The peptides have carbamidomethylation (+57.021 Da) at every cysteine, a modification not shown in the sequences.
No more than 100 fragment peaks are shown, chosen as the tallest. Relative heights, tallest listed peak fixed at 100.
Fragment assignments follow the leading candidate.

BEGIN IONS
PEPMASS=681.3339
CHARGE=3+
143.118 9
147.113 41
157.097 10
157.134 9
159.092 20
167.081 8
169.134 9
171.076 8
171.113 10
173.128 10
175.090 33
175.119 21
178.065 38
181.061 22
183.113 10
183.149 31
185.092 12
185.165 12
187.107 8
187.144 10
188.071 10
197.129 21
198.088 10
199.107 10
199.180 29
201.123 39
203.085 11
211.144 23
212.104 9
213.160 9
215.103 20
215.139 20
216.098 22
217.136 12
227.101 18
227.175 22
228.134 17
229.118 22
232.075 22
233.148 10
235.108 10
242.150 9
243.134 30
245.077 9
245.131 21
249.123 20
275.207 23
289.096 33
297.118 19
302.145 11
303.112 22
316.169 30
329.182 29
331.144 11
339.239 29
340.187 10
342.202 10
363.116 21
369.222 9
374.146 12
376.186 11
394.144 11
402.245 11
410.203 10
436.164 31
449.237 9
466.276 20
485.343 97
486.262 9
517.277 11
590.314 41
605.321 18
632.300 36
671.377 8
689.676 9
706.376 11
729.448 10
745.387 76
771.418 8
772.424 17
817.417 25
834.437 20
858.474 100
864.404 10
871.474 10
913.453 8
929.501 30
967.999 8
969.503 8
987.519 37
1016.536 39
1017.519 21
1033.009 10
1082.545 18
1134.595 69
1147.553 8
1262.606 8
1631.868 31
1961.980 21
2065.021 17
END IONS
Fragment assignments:
y1 +K	147.113
y2 +K	275.207
y4 +PL	485.343
y8	987.519
y9 +F	1134.595
b2 +CQ	289.096
b3 +F	436.164
PLK internal	339.239
DLL internal	342.202
NCV internal	374.146
FMD internal	394.144
Sequences that fit:
1) CQFMDLLFENCVPLKK (99%)
Calculated mass: 2040.9835 Da; Error: -1.8 ppm; Share of listed intensity explained: 20%; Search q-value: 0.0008; Protein: Microtubule-associated protein RP/EB family member 1 (NEMVEDRAFT_v1g196354, A7RFB4); Observed mass: 2040.980 Da; Cleavage: one end was not made by the enzyme

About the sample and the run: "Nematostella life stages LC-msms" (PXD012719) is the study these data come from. Organism: Nematostella vectensis. The protease used was trypsin. What were the spectra measured on? Q Exactive. Where isotope peaks gave a fragment's charge, it was converted to its singly charged m/z.